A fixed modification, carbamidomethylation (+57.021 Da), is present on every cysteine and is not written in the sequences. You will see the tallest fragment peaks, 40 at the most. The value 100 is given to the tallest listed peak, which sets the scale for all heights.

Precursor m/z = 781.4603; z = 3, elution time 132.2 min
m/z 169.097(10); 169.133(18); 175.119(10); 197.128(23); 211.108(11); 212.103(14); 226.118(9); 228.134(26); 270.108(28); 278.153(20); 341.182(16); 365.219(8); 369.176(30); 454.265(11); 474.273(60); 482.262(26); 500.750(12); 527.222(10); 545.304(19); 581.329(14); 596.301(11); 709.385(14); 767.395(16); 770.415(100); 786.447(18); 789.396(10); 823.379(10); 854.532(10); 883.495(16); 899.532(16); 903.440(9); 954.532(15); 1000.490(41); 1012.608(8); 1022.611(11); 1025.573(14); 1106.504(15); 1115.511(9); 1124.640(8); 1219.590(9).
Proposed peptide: LSKPMALLPAPVVAALPQPVSSR [fairly high]
PTMs: none
Formula: C107H184N28O28S
Precursor mass error: +1.5 ppm
Source protein: LysM domain-containing protein (Rmet_4163, Q1LFP6)
Protein's organism: Cupriavidus metallidurans
Interpreted peaks: y1 at 175.119, y5 at 545.304, y7 at 770.415, y8 at 883.495, y9 at 954.532, y10 at 1025.573, y11 at 1124.640, b10 at 1022.611, b18 2+ at 899.532, int PAPV at 365.219
Apparently also in the isolation window: VQPGDVLVADMTDPNWEPVMK/3 at m/z 781.05, with b2 at 228.134, y2 at 278.153, y4 at 474.273, b6 at 596.301, b7 at 709.385, y6 at 789.396, y7 at 903.440, y8 at 1000.490, y9 at 1115.511

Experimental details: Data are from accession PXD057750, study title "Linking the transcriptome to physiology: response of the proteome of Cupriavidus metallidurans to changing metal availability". This one is from Cupriavidus metallidurans CH34. Cleavage enzyme: trypsin. Mass spectrometer Orbitrap Exploris 480, fragmentation HCD.